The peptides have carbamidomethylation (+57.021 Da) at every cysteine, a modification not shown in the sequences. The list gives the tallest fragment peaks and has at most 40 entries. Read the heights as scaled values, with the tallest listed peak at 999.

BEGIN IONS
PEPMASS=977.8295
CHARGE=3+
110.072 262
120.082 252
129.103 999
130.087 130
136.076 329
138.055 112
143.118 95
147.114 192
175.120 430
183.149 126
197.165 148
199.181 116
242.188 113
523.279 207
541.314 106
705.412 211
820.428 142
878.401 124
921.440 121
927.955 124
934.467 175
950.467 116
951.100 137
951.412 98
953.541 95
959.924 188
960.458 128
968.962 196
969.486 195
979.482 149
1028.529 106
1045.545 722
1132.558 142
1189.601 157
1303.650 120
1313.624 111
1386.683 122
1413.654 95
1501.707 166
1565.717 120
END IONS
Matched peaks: 175.120 (y1 +R) | 705.412 (y6) | 820.428 (y7 +D) | 1045.545 (y9 +PQ) | 523.279 (y9 2+) | 1189.601 (y11 +GS) | 1303.650 (y12 +N) | 1565.717 (y14 +DM[Oxidation]) | 242.188 (b2 +KI) | 541.314 (b10 2+) | 1028.529 (y9-NH3) | 1386.683 (y13-CH4SO) | 1501.707 (y14-CH4SO) | 110.072 (immonium H) | 120.082 (immonium F)
Peptide matches:
  KIIGIFSGHQWVDM[Oxidation]NGSPQDFNVAVR: 0.90
PTMs: oxidation on M14
Elemental formula: C131H199N37O38S
Precursor error: +5.8 ppm
Explained intensity: 42%
Bonds covered: 9 of 25
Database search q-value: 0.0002
Source protein: Serine protease 23 (PRSS23, O95084)
Position in protein: 335-360
Organism: Homo sapiens
Stretches of unproven order: K1-I2, I3-Q10, W11-V12, D13-M14, G16-S17, P18-Q19, F21-V25

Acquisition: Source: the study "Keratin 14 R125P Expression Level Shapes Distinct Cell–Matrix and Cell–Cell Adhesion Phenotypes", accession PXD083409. Taxon: Homo sapiens. The sample: material: integrin adhesion complexes from keratinocytes; time: 72 h culture; extract: DTBP-crosslinked integrin adhesion complex isolation, in-gel trypsin digestion. Proteolytic enzyme: trypsin. These spectra were measured on Q Exactive HF.